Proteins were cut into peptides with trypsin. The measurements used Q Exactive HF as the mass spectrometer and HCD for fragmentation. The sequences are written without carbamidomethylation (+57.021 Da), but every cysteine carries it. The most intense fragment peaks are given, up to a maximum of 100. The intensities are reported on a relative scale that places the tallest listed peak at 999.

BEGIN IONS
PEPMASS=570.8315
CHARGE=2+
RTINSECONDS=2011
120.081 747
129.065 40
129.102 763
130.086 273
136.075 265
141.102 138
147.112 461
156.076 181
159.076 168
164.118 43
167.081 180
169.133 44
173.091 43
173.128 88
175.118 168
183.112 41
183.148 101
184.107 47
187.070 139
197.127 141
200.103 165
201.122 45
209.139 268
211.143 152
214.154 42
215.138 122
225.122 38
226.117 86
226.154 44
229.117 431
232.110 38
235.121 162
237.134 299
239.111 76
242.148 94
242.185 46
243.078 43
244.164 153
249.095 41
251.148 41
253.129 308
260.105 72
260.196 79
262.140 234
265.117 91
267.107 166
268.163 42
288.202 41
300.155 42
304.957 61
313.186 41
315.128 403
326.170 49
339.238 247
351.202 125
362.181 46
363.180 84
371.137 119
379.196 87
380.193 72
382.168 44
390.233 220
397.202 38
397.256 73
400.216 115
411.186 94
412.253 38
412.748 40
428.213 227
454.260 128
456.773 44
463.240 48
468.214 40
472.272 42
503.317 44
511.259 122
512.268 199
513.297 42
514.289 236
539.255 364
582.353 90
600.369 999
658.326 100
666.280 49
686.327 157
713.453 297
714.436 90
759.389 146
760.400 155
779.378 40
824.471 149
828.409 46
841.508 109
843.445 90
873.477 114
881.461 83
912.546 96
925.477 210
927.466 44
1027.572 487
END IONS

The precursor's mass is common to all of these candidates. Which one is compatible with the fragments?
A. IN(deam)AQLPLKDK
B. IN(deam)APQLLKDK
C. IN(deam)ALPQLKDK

Best fit: A
Count of matched b and y ions: 14 for A, 12 for B and 11 for C.

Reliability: 99%
Peak labels: {"y1-H2O": 129.102, "y1-NH3": 130.086, "y1": 147.112, "a2": 201.122, "b2": 229.117, "y2": 262.140, "b3": 300.155, "int AQL": 313.186, "int N(deam)AQ": 315.128, "int PLK": 339.238, "y3": 390.233, "a4": 400.216, "b4-NH3": 411.186, "y7-H2O(2+)": 412.253, "y7-NH3(2+)": 412.748, "b4": 428.213, "int PLKD": 454.260, "y8(2+)": 456.773, "y4": 503.317, "y9(2+)": 514.289, "y5-H2O": 582.353, "y5": 600.369, "y6": 713.453, "y7": 841.508, "y8": 912.546, "y9": 1027.572}